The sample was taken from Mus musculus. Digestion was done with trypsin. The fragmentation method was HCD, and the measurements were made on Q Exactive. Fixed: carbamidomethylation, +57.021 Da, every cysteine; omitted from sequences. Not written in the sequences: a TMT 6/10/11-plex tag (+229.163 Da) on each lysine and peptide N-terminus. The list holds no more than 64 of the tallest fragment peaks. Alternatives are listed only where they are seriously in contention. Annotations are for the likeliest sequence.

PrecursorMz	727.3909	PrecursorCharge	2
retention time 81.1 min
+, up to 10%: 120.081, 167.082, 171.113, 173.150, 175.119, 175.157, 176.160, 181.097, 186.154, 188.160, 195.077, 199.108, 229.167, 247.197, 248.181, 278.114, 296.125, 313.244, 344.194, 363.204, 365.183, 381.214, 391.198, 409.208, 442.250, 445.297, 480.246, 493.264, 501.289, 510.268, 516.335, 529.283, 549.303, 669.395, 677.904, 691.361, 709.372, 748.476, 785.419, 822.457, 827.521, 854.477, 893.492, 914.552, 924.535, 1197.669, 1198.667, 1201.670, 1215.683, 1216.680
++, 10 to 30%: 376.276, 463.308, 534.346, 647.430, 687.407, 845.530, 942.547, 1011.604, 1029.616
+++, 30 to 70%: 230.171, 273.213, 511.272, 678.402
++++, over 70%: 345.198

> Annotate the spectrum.
y_1 +K 376.276 | y_2 +S 463.308 | y_3 +A 534.346 | y_4 +L 647.430 | y_5 +T 748.476 | y_6 +P 845.530 | b_1 +D 345.198 | b_2 +P 442.250 | y_2-H2O 445.297 | y_3-H2O 516.335 | y_6-H2O 827.521 | y_7-H3PO4 914.552 | y_8-H3PO4 1011.604 | b_3-H3PO4 511.272 | b_5-H3PO4 709.372 | b_6-H3PO4 822.457 | b_7-H3PO4 893.492 | prec-H3PO4²⁺ 678.402 | int(PT-CO) 171.113 | int(PT-H2O) 181.097 | int(PT) 199.108 | tag ion 230.171

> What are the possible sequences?
* DPS(+79.97)PTLASK (confidence 99%)

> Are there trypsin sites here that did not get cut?
Count: 0.

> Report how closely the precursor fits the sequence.
The calculated m/z is 727.3888, so the error is +2.8 ppm.

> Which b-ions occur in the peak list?
b1 and b2.